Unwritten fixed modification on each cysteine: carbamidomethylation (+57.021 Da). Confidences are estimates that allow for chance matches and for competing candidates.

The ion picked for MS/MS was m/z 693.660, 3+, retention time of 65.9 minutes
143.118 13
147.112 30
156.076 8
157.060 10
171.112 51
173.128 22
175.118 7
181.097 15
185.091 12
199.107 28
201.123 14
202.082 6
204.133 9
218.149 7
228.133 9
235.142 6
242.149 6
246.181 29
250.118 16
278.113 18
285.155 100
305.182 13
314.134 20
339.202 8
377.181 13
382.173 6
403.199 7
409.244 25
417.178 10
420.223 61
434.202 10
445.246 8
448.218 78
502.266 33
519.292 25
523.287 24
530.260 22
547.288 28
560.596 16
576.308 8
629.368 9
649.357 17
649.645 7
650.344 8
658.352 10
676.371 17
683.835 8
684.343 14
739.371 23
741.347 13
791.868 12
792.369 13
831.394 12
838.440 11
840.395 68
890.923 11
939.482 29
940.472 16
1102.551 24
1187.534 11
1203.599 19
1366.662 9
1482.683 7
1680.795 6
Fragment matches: 147.112 -> y1+ +K, 305.182 -> y3+ +GT, 576.308 -> y5+ +RD, 739.371 -> y6+ +Y, 838.440 -> y7+ +V, 939.482 -> y8+ +T, 1102.551 -> y9+ +Y, 1203.599 -> y10+ +T, 1366.662 -> y11+ +Y, 683.835 -> y11++, 741.347 -> y12++ +D, 791.868 -> y13++ +T, 840.395 -> y14++ +P, 890.923 -> y15++ +T, 202.082 -> b3+ +GGS, 831.394 -> y14-H2O++, 382.173 -> b5-H2O+, 314.134 -> PTD internal, 792.369 -> y13++ 13C
Best hit: GGSPTPTDYTYTVYRDGTK
Est. probability: 99%
Modifications: none
Calculated monoisotopic mass: 2077.9593 Da
Backbone bonds with an ion: 14 of 18
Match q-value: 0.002
Cleavage: one end was not made by the enzyme
Order not shown by the fragments: G1-S3, R15-D16, G17-T18

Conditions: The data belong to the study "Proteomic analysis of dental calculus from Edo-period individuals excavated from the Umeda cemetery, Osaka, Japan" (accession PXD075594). Conditions of this sample: organism: Homo sapiens; material: dental calculus (archaeological). Enzymatic digestion was performed using trypsin. How were the spectra acquired? On Q Exactive Plus, using HCD.